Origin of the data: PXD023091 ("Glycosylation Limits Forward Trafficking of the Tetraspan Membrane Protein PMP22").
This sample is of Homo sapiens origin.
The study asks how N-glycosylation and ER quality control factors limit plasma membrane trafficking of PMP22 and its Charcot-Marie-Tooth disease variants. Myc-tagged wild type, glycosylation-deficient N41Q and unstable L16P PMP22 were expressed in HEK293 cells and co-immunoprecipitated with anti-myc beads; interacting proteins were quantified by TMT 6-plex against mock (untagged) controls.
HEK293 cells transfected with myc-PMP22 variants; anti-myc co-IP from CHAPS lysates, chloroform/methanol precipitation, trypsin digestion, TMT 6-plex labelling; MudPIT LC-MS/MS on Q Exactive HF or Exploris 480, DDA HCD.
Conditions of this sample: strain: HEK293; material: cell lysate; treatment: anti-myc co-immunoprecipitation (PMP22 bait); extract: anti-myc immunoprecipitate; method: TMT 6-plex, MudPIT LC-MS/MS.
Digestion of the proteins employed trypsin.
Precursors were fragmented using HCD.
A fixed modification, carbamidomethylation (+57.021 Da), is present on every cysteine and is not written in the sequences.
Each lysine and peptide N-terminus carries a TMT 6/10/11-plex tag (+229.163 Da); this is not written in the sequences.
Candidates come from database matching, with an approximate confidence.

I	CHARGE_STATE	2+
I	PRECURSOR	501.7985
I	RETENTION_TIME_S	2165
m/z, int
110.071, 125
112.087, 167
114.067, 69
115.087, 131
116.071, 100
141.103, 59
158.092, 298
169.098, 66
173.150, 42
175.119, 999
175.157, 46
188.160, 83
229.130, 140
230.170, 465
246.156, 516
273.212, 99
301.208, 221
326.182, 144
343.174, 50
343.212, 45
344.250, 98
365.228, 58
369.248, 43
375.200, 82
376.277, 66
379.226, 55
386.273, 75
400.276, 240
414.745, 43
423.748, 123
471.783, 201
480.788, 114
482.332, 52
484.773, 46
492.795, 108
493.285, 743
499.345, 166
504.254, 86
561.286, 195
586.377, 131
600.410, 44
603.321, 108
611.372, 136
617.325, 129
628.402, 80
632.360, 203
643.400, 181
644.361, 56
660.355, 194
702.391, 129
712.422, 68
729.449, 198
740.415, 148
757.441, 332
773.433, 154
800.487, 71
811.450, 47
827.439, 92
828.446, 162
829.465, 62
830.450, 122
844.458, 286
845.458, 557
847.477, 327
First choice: AVVSGNAR - 0.99
Modified residues: only the fixed ones
Calculated mass: 1001.5821 Da
Mass error: +0.4 ppm
Explained intensity: 53%
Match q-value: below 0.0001
Precursor neutral mass: 1001.582 Da
Stretches of unproven order: none
Ions assigned: {"112.087": "imm. R-NH3", "158.092": "y1-NH3", "175.119": "y1", "229.130": "y2-NH3", "230.170": "intact tag", "246.156": "y2", "273.212": "a1", "301.208": "b1", "343.174": "y3-NH3", "400.276": "b2", "492.795": "prec-H2O²⁺", "493.285": "prec-NH3²⁺", "499.345": "b3", "504.254": "y5", "586.377": "b4", "603.321": "y6", "643.400": "b5", "702.391": "y7", "729.449": "a6", "740.415": "b6-NH3", "757.441": "b6", "811.450": "b7-NH3"}